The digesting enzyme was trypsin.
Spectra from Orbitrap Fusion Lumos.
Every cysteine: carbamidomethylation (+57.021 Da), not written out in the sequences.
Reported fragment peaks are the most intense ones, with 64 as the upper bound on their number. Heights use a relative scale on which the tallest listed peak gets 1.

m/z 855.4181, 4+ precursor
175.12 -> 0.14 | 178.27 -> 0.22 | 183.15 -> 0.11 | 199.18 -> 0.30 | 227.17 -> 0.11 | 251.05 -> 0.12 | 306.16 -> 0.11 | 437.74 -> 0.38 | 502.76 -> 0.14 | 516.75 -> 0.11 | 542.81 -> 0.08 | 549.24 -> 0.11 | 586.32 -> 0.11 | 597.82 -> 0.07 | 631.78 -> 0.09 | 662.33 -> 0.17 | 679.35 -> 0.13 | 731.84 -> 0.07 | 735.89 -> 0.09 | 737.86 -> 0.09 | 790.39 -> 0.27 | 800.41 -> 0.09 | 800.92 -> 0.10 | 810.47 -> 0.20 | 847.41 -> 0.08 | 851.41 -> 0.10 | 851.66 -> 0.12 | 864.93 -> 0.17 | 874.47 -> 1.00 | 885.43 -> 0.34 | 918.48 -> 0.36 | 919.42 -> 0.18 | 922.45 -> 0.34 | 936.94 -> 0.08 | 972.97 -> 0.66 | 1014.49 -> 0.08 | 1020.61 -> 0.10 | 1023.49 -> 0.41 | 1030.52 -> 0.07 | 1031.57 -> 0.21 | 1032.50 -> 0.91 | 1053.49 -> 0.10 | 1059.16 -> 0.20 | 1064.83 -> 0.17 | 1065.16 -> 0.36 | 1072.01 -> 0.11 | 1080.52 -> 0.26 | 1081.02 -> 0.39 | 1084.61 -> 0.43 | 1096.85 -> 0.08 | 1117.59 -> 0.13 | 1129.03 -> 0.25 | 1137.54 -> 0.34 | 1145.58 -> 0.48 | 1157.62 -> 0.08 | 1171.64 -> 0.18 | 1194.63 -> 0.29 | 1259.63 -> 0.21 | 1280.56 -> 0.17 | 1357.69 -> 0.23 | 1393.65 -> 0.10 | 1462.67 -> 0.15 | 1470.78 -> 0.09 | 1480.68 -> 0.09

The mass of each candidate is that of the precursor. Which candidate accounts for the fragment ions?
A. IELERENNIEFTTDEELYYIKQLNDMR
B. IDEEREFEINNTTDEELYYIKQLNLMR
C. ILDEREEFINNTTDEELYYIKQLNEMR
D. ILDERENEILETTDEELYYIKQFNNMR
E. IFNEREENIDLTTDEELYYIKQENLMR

The answer is C.

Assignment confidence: 0.99
Annotation: 175.12 (y1); 306.16 (y2); 549.24 (y4); 662.33 (y5); 790.39 (y6); 918.48 (y7); 1031.57 (y8); 1194.63 (y9); 597.82 (y9++); 1357.69 (y10); 679.35 (y10++); 1470.78 (y11); 735.89 (y11++); 800.41 (y12++); 864.93 (y13++); 922.45 (y14++); 972.97 (y15++); 1023.49 (y16++); 1080.52 (y17++); 1137.54 (y18++); 1064.83 (y25+++); 227.17 (b2); 885.43 (b7); 1032.50 (b8); 516.75 (b8++); 1145.58 (b9); 1259.63 (b10); 737.86 (b12++); 1072.01 (y17-NH3++); 1129.03 (y18-NH3++); 1014.49 (b8-H2O); 199.18 (a2); 1117.59 (a9); 800.92 (y12++ M+1); 1065.16 (y25+++ M+1); 1081.02 (y17++ M+1)